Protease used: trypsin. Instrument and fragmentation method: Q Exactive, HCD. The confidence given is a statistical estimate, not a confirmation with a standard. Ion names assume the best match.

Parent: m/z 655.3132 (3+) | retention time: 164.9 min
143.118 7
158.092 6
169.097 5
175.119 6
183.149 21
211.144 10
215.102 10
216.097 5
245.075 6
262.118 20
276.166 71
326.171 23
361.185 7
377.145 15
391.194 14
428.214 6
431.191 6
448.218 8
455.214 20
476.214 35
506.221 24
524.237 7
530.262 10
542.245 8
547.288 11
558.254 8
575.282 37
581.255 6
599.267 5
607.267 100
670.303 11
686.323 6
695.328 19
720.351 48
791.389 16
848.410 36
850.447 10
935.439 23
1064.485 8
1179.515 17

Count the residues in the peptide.
It contains 18 residues.

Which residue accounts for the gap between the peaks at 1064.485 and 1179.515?
The step is 115.030; aspartate (D) has residue mass 115.027 and matches it.

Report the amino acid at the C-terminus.
That is arginine (R).

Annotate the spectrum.
175.12 = y1 +R, 276.17 = y2 +T, 391.19 = y3 +D, 506.22 = y4 +D, 607.27 = y5 +T, 720.35 = y6 +I, 791.39 = y7 +A, 848.41 = y8 +G, 1064.49 = y10 +DT, 1179.52 = y11 +D, 695.33 = y13²⁺ +PL, 215.10 = b2 +VD, 476.21 = b4 +FN, 575.28 = b5 +V, 158.09 = y1-NH3, 524.24 = y10-NH3²⁺, 581.26 = y11-H2O²⁺, 686.32 = y13-H2O²⁺, 558.25 = b5-NH3, 448.22 = a4, 547.29 = a5, 183.15 = int PL-CO, 211.14 = int PL, 262.12 = int FN, 326.17 = int PLD, 361.19 = int FNV, 377.15 = int DFN, 542.25 = int PLDDT, 599.27 = int PLDDTG

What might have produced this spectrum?
VDFNVPLDDTGAITDDTR
Probability: 0.99